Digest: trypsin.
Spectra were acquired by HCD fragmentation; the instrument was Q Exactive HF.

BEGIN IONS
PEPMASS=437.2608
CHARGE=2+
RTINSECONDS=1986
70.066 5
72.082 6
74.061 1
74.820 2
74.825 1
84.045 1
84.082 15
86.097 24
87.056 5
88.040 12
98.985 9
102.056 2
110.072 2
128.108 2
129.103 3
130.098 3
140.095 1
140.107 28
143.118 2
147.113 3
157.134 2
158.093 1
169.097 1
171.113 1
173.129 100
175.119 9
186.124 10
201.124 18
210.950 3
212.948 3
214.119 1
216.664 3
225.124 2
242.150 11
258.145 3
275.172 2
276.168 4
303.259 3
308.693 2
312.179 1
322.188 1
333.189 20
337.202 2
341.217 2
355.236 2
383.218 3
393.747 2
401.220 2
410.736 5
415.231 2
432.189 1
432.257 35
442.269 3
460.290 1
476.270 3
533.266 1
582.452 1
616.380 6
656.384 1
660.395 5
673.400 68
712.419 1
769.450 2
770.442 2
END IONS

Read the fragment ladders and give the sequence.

The 2+ precursor ion, m/z 437.2608, has neutral mass 872.507 Da.

With water plus a proton (19.018) as the starting point, the y ladder from the C-terminus reads:
y1 175.119: +156.101 = R
y2 276.168: +101.049 = T
y3 333.189: +57.021 = G
y4 432.257: +99.068 = V
y(n) 616.380: +184.123 = possibly A + L/I
y(n) 673.400: +57.020 = G
Delta mass, final y ion to intact peptide (MH+): 200.11 = possibly L/I + S, or T + V

The b ladder begins at 1.007 (a proton) and is read from the N-terminus:
b2 201.124: +200.117 = possibly L/I + S, or T + V
b3 258.145: +57.021 = G
b(n) 442.269: +184.124 = possibly A + L/I

Sequence with mass gaps: [200.117]G[184.124]VGTR.

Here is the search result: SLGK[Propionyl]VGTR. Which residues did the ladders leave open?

SL weighs 200.116, for the gap of 200.117.
K[Propionyl] weighs 184.121, for the gap of 184.124.
Its calculated mass is 872.508 Da, and the precursor gives 872.507.

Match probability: 0.90
Peak assignments:
| m/z | ion |
|---|---|
| 173.13 | a2 |
| 673.40 | y6 |
| 432.26 | y4 |
| 86.10 | Imm-L/I |
| 333.19 | y3 |
| 201.12 | b2 |
| 242.15 | internal GK[Propionyl] |
| 175.12 | y1 |
| 72.08 | Imm-V |
| 616.38 | y5 |
| 276.17 | y2 |
| 442.27 | b4 |
| 258.15 | b3 |
| 341.22 | internal GK[Propionyl]V |
| 393.75 | y7++ |
| 415.23 | y4-NH3 |
| 308.69 | y5++ |
| 355.24 | internal LGK[Propionyl] |
| 143.12 | internal LG-CO |
| 337.20 | y6++ |
| 171.11 | internal LG |
| 74.06 | Imm-T |
| 158.09 | y1-NH3 |